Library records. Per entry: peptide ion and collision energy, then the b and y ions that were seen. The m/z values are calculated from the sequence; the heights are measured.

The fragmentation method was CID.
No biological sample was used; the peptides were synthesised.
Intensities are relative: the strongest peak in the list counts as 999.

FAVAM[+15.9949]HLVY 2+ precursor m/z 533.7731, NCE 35
182.0812:352 (y1)
219.1128:260 (b2)
266.1499:2 (y4 2+)
281.1496:135 (y2)
318.1812:103 (b3)
337.1600:4 (b6 2+)
375.1862:8 (y6 2+)
389.2183:40 (b4)
393.7020:301 (b7 2+)
394.2336:301 (y3)
424.7204:163 (y7 2+)
443.2362:999 (b8 2+)
460.2390:15 (y8 2+)
536.2537:1 (b5)
673.3126:32 (b6)
678.3279:87 (y5)
749.3651:313 (y6)
786.3967:420 (b7)
848.4335:364 (y7)
885.4651:705 (b8)
919.4706:30 (y8)

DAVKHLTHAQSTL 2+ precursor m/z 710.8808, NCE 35
233.1496:56 (y2)
286.1397:90 (b3)
320.1816:42 (y3)
379.1956:56 (y7 2+)
383.2163:9 (b7 2+)
414.2347:47 (b4)
435.7376:15 (y8 2+)
448.2402:111 (y4)
487.2643:186 (b9 2+)
504.2671:44 (y9 2+)
519.2773:148 (y5)
551.2936:999 (b5)
568.3146:211 (y10 2+)
594.8096:566 (b11 2+)
617.8488:168 (y11 2+)
645.3335:907 (b12 2+)
653.3673:791 (y12 2+)
656.3362:783 (y6)
664.3777:560 (b6)
757.3839:604 (y7)
765.4254:453 (b7)
870.4680:279 (y8)
902.4843:535 (b8)
973.5214:476 (b9)
1007.5269:868 (y9)
1101.5800:202 (b10)
1135.6218:145 (y10)
1188.6119:61 (b11)
1234.6902:22 (y11)
1289.6597:11 (b12)
1305.7274:2 (y12)

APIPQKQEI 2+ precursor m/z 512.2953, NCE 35
169.0972:81 (b2)
259.1526:1 (y4 2+)
261.1445:11 (y2)
282.1812:218 (b3)
318.1974:1 (b6 2+)
323.1819:1 (y5 2+)
371.7083:134 (y6 2+)
379.2340:9 (b4)
382.2267:13 (b7 2+)
389.2031:14 (y3)
428.2504:218 (y7 2+)
446.7480:304 (b8 2+)
476.7767:77 (y8 2+)
507.2926:4 (b5)
517.2980:11 (y4)
635.3875:36 (b6)
645.3566:19 (y5)
742.4094:999 (y6)
763.4461:47 (b7)
855.4935:54 (y7)
892.4887:74 (b8)
952.5462:1 (y8)

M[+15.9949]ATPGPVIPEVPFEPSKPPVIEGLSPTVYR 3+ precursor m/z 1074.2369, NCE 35
320.1275:96 (b3)
417.1802:28 (b4)
437.2507:15 (y3)
474.2017:57 (b5)
567.8113:26 (y10 2+)
617.3455:35 (y11 2+)
635.3511:54 (y5)
665.8719:15 (y12 2+)
670.3229:85 (b7)
714.3983:396 (y13 2+)
722.3832:179 (y6)
778.4457:76 (y14 2+)
783.4069:636 (b8)
821.9618:11 (y15 2+)
870.4882:999 (y16 2+)
880.4597:20 (b9)
892.4887:86 (y8)
897.4608:14 (b17 2+)
994.5135:12 (b19 2+)
1009.5023:169 (b10)
1021.5313:61 (y9)
1044.0477:143 (b20 2+)
1100.5897:37 (b21 2+)
1108.5707:345 (b11)
1134.6154:22 (y10)
1171.1256:10 (y21 2+)
1193.6218:11 (b23 2+)
1205.6234:35 (b12)
1250.1638:9 (b24 2+)
1293.6798:8 (b25 2+)
1330.7366:43 (y12)
1427.7893:348 (y13)
1442.2643:43 (b28 2+)
1481.7345:208 (b14)
1523.7959:27 (b29 2+)
1537.3341:49 (y29 2+)
1555.8843:20 (y14)
1739.9690:125 (y16)
1793.9142:44 (b17)

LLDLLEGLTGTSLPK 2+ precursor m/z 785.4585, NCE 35
227.1754:20 (b2)
244.1656:213 (y2)
342.2024:169 (b3)
352.2029:2 (y7 2+)
357.2496:135 (y3)
437.2556:60 (y9 2+)
444.2816:159 (y4)
455.2864:163 (b4)
545.3293:190 (y5)
558.3190:9 (y11 2+)
568.3705:214 (b5)
602.3508:699 (y6)
614.8610:15 (y12 2+)
672.3745:37 (y13 2+)
697.4131:459 (b6)
703.3985:695 (y7)
728.9165:22 (y14 2+)
754.4345:337 (b7)
816.4825:179 (y8)
867.5186:400 (b8)
873.5040:999 (y9)
968.5663:427 (b9)
1002.5466:839 (y10)
1025.5878:82 (b10)
1115.6306:319 (y11)
1126.6354:162 (b11)
1213.6675:180 (b12)
1228.7147:61 (y12)
1326.7515:361 (b13)
1343.7417:86 (y13)
1423.8043:16 (b14)

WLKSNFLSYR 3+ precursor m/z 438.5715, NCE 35
175.1190:7 (y1)
213.1108:20 (y3 2+)
269.6528:95 (y4 2+)
300.1707:41 (b2)
315.1739:7 (b5 2+)
338.1823:76 (y2)
343.1870:36 (y5 2+)
388.7081:131 (b6 2+)
400.2085:12 (y6 2+)
425.2143:999 (y3)
428.2656:73 (b3)
443.7245:11 (y7 2+)
445.2502:43 (b7 2+)
488.7662:22 (b8 2+)
507.7720:142 (y8 2+)
515.2977:5 (b4)
538.2984:368 (y4)
564.3140:296 (y9 2+)
570.2979:8 (b9 2+)
629.3406:31 (b5)
685.3668:17 (y5)
776.4090:209 (b6)
799.4097:1 (y6)
886.4418:15 (y7)
889.4930:3 (b7)
976.5251:1 (b8)
1014.5367:1 (y8)

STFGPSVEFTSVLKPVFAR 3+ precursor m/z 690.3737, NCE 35
246.1561:2 (y2)
295.1765:2 (y5 2+)
336.1554:6 (b3)
359.2239:2 (y6 2+)
393.1768:59 (b4)
393.2245:59 (y3)
415.7660:1 (y7 2+)
465.3002:3 (y8 2+)
490.2296:3 (b5)
492.2929:3 (y4)
508.8162:11 (y9 2+)
577.2617:17 (b6)
589.3456:61 (y5)
632.8743:50 (y11 2+)
676.3301:24 (b7)
697.3956:97 (y12 2+)
717.4406:18 (y6)
746.9297:250 (y13 2+)
789.4141:2 (b15 2+)
790.4457:49 (y14 2+)
805.3727:12 (b8)
830.5247:29 (y7)
838.9484:918 (b16 2+)
838.9722:918 (y15 2+)
867.4828:999 (y16 2+)
912.4825:2 (b17 2+)
929.5931:3 (y8)
941.0171:742 (y17 2+)
948.0011:1 (b18 2+)
952.4411:6 (b9)
991.5410:1 (y18 2+)
1016.6251:4 (y9)
1053.4888:1 (b10)
1117.6729:3 (y10)
1140.5208:1 (b11)
1239.5892:1 (b12)
1264.7412:1 (y11)
1352.6732:2 (b13)
1393.7838:1 (y12)
1480.7682:1 (b14)

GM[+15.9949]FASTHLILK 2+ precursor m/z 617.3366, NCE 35
205.0641:175 (b2)
260.1969:307 (y2)
312.2156:4 (y5 2+)
352.1326:285 (b3)
373.2809:211 (y3)
374.6578:23 (b7 2+)
406.2554:78 (y7 2+)
423.1697:147 (b4)
431.1998:8 (b8 2+)
441.7740:75 (y8 2+)
486.3650:196 (y4)
487.7419:76 (b9 2+)
510.2017:41 (b5)
515.3082:941 (y9 2+)
544.2839:50 (b10 2+)
588.8259:163 (y10 2+)
611.2494:1 (b6)
623.4239:135 (y5)
724.4716:302 (y6)
748.3083:132 (b7)
811.5036:999 (y7)
861.3923:214 (b8)
882.5407:690 (y8)
974.4764:508 (b9)
1029.6091:683 (y9)
1087.5604:382 (b10)

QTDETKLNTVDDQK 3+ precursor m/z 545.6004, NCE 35
230.1135:89 (b2)
253.1163:9 (y4 2+)
275.1714:732 (y2)
302.6505:80 (y5 2+)
345.1405:23 (b3)
352.1665:6 (b6 2+)
353.1743:48 (y6 2+)
390.1983:181 (y3)
408.7085:11 (b7 2+)
410.1958:85 (y7 2+)
465.7300:27 (b8 2+)
466.7378:182 (y8 2+)
474.1831:45 (b4)
505.2253:999 (y4)
516.2538:49 (b9 2+)
530.7853:362 (y9 2+)
575.2308:10 (b5)
581.3091:961 (y10 2+)
604.2937:358 (y5)
623.3015:61 (b11 2+)
645.8304:245 (y11 2+)
680.8150:741 (b12 2+)
703.3257:482 (b6)
703.3439:482 (y12 2+)
705.3414:302 (y6)
744.8442:105 (b13 2+)
753.8677:138 (y13 2+)
816.4098:12 (b7)
819.3843:148 (y7)
930.4527:2 (b8)
932.4683:35 (y8)